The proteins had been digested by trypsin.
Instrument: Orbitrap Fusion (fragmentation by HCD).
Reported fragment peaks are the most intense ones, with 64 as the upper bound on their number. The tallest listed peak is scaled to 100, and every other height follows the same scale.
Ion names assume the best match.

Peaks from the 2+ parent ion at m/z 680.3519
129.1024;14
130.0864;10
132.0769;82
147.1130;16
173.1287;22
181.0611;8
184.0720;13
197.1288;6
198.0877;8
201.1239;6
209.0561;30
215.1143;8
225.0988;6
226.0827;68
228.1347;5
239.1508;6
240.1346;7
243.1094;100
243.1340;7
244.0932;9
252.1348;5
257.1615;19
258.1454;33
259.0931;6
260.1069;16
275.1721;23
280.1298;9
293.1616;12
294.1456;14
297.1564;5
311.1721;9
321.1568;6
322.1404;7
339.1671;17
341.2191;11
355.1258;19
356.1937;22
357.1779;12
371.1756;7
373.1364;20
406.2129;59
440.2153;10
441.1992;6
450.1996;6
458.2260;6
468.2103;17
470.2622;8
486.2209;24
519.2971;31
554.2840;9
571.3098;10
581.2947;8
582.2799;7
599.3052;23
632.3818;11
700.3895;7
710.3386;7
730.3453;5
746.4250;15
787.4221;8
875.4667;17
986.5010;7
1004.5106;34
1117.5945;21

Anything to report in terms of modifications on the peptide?
No, there is none to report.

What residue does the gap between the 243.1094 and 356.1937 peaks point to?
A residue mass of 113.0841, that of leucine or isoleucine (L/I), matches the observed gap of 113.0843.

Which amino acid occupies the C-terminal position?
The residue is lysine (K).

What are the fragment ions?
147.1130 y1 +K, 275.1721 y2 +Q, 406.2129 y3 +M, 519.2971 y4 +L, 632.3818 y5 +L, 746.4250 y6 +N, 875.4667 y7 +E, 1004.5106 y8 +E, 1117.5945 y9 +I, 243.1094 b2 +NQ, 356.1937 b3 +I, 129.1024 y1-H2O, 130.0864 y1-NH3, 257.1615 y2-H2O, 258.1454 y2-NH3, 986.5010 y8-H2O, 225.0988 b2-H2O, 226.0827 b2-NH3, 339.1671 b3-NH3, 468.2103 b4-NH3, 215.1143 a2, 228.1347 internal NL, 243.1340 internal IE, 244.0932 internal EN, 259.0931 internal EE, 260.1069 internal MQ, 341.2191 internal NLL, 355.1258 internal EEN-H2O, 357.1779 internal ENL, 373.1364 internal EEN, 470.2622 internal ENLL, 486.2209 internal IEEN

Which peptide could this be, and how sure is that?
1) NQIEENLLMQK (99%)

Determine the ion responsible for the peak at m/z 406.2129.
The ion observed at m/z 406.2129 is y3. It represents the last 3 residues (MQK), charge 1+.

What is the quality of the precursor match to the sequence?
With a calculated m/z of 680.3505, the error comes to +2.1 ppm.

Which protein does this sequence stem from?
peptidylprolyl isomerase (HMPREF0397_0661, D5RBS6), residues 141 to 151.

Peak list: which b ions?
b2 and b3.